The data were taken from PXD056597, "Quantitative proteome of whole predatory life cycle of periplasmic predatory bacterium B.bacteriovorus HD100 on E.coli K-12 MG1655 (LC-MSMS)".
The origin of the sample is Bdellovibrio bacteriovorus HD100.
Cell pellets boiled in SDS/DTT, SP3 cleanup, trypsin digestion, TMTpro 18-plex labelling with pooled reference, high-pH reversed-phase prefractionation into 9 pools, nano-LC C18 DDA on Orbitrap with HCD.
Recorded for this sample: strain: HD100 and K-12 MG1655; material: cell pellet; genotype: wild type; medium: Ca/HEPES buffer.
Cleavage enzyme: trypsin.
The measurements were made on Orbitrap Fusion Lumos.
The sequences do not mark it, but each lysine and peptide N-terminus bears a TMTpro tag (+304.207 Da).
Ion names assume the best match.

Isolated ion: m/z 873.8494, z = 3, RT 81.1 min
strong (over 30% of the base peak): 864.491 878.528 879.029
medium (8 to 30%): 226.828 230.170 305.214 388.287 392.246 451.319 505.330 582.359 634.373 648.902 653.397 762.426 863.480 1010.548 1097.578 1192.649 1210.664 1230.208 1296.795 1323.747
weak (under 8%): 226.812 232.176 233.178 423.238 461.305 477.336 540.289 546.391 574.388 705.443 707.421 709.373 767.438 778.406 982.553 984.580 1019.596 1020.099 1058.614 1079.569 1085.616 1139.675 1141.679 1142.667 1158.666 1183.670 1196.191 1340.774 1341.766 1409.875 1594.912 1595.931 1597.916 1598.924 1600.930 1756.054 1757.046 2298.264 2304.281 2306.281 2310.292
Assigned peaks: y1 +K = 451.319 | y2 +M = 582.359 | y3 +A = 653.397 | y4 +N = 767.438 | y5 +P = 864.491 | y6 +K = 1296.795 | y6^2 = 648.902 | y7 +I = 1409.875 | y7^2 = 705.443 | y10^2 +FSI = 879.029 | b1 +S = 392.246 | b2 +I = 505.330 | b3 +E = 634.373 | b4 +Q = 762.426 | b5 +T = 863.480 | b6 +F = 1010.548 | b7 +S = 1097.578 | b8 +I = 1210.664 | b9 +I = 1323.747 | b10 +K = 1756.054 | b10^2 = 878.528 | b13^2 +PNA = 1019.596 | y12-18^2 = 984.580 | b7-18 = 1079.569 | b8-18 = 1192.649 | a2 = 477.336 | a6 = 982.553 | internal IK = 546.391 | cleaved tag = 305.214 | b13^2 M+1 = 1020.099 | b10 M+1 = 1757.046
Putative peptide: SIEQTFSIIKPNAMK
ID confidence: high, 99%
Molecular formula: C100[13C]21H202N22[15N]6O32S
Error: -0.9 ppm
Matched intensity: 73%
Cleavages seen: 14 of 14
Taxon: Bdellovibrio bacteriovorus
Precursor neutral mass: 2618.526 Da
Order taken from the database: none